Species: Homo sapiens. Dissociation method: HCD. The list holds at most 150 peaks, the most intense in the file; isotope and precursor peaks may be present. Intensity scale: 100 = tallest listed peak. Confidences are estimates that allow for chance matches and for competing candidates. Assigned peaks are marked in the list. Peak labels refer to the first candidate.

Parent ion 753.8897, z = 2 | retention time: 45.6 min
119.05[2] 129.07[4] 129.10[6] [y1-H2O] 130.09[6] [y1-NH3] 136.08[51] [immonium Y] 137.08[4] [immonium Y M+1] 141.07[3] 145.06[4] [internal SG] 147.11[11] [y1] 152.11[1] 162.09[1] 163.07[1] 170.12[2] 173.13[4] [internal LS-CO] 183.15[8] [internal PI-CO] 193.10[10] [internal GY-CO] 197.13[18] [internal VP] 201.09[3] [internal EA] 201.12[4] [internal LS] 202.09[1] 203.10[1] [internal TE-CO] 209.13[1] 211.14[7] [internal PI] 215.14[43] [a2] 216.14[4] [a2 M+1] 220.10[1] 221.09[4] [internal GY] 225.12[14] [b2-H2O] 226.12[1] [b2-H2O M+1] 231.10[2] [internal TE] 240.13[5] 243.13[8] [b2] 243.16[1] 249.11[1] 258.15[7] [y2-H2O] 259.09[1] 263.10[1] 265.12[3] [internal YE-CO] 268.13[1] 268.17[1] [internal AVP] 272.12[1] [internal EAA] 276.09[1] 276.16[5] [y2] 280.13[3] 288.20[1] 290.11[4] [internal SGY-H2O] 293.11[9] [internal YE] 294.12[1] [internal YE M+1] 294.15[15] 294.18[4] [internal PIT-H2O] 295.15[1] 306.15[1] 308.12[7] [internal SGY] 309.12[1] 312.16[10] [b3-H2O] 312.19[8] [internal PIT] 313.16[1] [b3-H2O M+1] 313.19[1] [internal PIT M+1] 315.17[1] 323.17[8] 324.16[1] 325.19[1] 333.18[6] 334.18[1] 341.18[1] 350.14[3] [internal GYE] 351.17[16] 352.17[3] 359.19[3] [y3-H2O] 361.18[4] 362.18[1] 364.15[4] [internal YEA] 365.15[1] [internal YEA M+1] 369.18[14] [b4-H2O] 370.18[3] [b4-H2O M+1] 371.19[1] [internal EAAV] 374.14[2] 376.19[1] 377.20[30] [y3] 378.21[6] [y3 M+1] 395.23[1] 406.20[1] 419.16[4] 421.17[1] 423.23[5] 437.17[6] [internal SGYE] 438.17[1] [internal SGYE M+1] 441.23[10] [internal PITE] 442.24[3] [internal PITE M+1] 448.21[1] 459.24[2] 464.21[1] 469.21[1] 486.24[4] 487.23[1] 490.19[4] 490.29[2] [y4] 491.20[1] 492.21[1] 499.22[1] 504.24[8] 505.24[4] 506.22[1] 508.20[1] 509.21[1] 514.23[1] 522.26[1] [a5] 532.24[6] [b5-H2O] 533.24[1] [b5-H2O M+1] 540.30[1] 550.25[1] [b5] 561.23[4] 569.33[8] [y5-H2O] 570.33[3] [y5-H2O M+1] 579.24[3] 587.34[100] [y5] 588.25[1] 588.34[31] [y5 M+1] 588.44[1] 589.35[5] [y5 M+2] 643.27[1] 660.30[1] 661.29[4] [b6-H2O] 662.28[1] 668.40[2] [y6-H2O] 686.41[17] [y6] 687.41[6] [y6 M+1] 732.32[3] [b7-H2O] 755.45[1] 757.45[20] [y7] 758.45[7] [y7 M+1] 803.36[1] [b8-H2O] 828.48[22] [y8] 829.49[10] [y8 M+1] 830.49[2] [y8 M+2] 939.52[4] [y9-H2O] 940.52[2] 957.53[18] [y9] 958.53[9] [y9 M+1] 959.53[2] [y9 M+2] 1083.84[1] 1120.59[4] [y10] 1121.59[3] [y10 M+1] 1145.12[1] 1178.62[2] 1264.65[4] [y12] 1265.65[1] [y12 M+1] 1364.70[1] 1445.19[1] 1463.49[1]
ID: ELSGYEAAVPITEK - 99%
Modifications: none
Monoisotopic mass: 1505.7613 Da
Error: +2.3 ppm
Explained intensity: 80%
Order not fixed by the main ion series: E1-L2, S3-G4